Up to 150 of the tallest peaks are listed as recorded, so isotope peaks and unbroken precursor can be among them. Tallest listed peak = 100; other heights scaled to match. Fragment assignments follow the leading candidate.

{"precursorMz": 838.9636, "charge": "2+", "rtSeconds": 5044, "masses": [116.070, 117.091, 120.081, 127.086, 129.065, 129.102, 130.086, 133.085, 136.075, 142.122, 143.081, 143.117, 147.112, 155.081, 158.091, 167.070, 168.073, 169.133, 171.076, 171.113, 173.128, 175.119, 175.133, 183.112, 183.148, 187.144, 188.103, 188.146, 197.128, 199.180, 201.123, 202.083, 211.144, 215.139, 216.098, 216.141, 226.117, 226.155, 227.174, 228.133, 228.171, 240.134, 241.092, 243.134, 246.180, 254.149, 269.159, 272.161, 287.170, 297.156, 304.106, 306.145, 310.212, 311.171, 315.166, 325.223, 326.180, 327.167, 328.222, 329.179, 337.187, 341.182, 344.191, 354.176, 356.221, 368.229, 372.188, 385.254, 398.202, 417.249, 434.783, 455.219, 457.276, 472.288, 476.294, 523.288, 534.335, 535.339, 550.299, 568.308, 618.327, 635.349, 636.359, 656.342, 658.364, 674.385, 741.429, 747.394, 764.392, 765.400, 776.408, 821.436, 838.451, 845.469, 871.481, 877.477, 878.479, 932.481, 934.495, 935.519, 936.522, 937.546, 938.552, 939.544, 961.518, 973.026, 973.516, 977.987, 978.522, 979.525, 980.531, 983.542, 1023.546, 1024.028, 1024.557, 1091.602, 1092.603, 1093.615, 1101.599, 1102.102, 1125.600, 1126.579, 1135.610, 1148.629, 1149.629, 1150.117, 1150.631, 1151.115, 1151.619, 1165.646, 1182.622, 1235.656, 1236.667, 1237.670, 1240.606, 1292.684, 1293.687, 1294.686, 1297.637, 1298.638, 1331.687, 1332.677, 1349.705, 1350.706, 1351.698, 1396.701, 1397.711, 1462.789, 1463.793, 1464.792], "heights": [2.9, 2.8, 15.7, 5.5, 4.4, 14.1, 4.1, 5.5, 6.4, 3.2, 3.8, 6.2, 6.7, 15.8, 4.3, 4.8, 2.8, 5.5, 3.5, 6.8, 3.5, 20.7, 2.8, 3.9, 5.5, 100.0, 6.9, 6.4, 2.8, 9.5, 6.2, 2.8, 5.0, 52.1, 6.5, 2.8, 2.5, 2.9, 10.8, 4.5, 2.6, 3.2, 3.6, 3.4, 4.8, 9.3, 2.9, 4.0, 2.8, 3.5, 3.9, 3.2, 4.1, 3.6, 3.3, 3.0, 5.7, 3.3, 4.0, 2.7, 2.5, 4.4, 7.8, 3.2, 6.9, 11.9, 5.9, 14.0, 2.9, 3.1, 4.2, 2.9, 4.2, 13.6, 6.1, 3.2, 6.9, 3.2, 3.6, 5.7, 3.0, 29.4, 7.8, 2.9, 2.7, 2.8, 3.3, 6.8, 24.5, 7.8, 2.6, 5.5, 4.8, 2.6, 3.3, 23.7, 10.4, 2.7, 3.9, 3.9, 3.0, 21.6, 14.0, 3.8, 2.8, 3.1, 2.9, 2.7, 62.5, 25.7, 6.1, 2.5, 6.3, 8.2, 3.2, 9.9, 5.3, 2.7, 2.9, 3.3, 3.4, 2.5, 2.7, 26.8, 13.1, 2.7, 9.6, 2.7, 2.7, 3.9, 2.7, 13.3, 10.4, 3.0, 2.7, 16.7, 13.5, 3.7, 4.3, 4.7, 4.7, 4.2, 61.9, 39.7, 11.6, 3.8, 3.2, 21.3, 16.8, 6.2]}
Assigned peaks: [(175.119, "y_1"), (385.254, "y_3"), (472.288, "y_4"), (635.349, "y_5"), (764.392, "y_6"), (877.477, "y_7"), (978.522, "y_8"), (1091.602, "y_9"), (1148.629, "y_10"), (1235.656, "y_11"), (618.327, "y_11²⁺"), (1349.705, "y_13"), (1462.789, "y_14"), (215.139, "b_2"), (328.222, "b_3"), (1292.684, "b_13"), (158.091, "y_1-NH3"), (368.229, "y_3-NH3"), (1331.687, "y_13-H2O"), (197.128, "b_2-H2O"), (310.212, "b_3-H2O"), (568.308, "b_7-H2O"), (187.144, "a_2"), (143.117, "internal LG-CO"), (171.113, "internal LG"), (183.148, "internal PL-CO"), (199.180, "internal LL-CO"), (202.083, "internal GGS"), (211.144, "internal PL"), (227.174, "internal LL"), (228.133, "internal LGG"), (243.134, "internal LE"), (254.149, "internal GIT-H2O"), (272.161, "internal GIT"), (315.166, "internal LGGS"), (136.075, "imm Y"), (188.146, "a_2 M+1"), (216.141, "b_2 M+1"), (636.359, "y_5 M+1"), (765.400, "y_6 M+1"), (878.479, "y_7 M+1"), (979.525, "y_8 M+1"), (980.531, "y_8 M+2"), (1092.603, "y_9 M+1"), (1093.615, "y_9 M+2"), (1149.629, "y_10 M+1"), (1150.631, "y_10 M+2"), (1236.667, "y_11 M+1"), (1237.670, "y_11 M+2"), (1293.687, "b_13 M+1"), (1294.686, "b_13 M+2"), (1350.706, "y_13 M+1"), (1351.698, "y_13 M+2"), (1463.793, "y_14 M+1"), (1464.792, "y_14 M+2")]
Suggested sequence: TLLGGSGITLEYSPLR (99%)
PTMs: none
Calculated mass: 1675.9145 Da
Precursor mass error: -1.1 ppm
Species: Mycolicibacterium smegmatis
Observed mass: 1675.913 Da
Residues whose order the peaks leave open: T1-L2, P14-L15

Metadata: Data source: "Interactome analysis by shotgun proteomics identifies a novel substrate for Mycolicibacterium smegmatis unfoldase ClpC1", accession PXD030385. Derived from Mycolicibacterium smegmatis MC2 155. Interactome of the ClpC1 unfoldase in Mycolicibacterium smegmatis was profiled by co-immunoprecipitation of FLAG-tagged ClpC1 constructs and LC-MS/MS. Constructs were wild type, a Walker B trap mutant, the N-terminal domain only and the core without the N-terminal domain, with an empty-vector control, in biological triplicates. Conditions of this sample: strain: MC2155; treatment: anti-FLAG co-immunoprecipitation. Digest: trypsin. For these measurements the instrument was Q Exactive.